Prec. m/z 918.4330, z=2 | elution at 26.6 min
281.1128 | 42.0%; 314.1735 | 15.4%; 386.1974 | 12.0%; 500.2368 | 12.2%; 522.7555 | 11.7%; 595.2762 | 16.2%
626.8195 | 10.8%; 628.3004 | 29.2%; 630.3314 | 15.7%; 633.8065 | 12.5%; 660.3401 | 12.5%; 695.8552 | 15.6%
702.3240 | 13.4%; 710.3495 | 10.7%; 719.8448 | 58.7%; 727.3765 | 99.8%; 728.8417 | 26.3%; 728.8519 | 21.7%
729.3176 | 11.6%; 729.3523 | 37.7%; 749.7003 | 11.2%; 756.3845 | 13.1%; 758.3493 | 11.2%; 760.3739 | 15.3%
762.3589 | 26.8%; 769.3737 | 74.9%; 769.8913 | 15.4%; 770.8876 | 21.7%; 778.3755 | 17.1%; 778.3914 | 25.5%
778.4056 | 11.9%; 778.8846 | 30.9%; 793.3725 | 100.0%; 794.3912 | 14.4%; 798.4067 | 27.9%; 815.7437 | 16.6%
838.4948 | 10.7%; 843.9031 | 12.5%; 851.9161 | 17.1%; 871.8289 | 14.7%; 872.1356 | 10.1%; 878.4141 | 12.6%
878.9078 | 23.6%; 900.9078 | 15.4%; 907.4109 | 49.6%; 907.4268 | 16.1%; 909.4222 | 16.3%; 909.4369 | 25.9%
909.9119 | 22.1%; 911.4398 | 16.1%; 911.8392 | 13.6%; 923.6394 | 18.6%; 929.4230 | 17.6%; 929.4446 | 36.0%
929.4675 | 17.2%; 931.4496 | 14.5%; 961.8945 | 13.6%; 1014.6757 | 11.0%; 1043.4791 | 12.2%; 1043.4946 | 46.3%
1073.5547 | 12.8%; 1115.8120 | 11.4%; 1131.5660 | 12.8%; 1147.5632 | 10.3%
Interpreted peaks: {"y2 +FD": 281.1128, "y5 +NTV": 595.2762, "y7 +PT": 793.3725, "y8 +N": 907.4109, "b4": 386.1974, "b5 +N": 500.2368, "b6 +Q": 628.3004, "b7 +V": 727.3765, "b8 +A": 798.4067, "b9 +M": 929.4446, "b10 +N": 1043.4946, "b14++": 728.8417, "b15++ +V": 778.3755, "b16++ +F": 851.9161, "b7-NH3": 710.3495, "b9-H2O": 911.4398, "b14-H2O++": 719.8448, "b15-H2O++": 769.3737, "p-H2O++": 909.4222, "p-NH3++": 909.9119}
Top hit: DAAKNQVAMNPTNTVFD (0.99)
Modified residues: none; Elemental formula: C77H122N22O28S; Mass error: -0.3 ppm; Intensity explained: 51%; Backbone bonds with an ion: 11 of 16; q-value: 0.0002; Protein: Heat shock cognate 71 kDa protein (Hspa8, P63017); Position in protein: 53-69; Species: Mus musculus; Measured neutral mass: 1834.851 Da

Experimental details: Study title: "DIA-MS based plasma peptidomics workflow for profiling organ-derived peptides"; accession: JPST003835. Derived from Mus musculus. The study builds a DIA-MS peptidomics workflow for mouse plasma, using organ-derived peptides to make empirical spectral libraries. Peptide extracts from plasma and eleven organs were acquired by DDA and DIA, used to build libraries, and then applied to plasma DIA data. Note that the peptides were measured with no protease digestion. Instrument: timsTOF HT.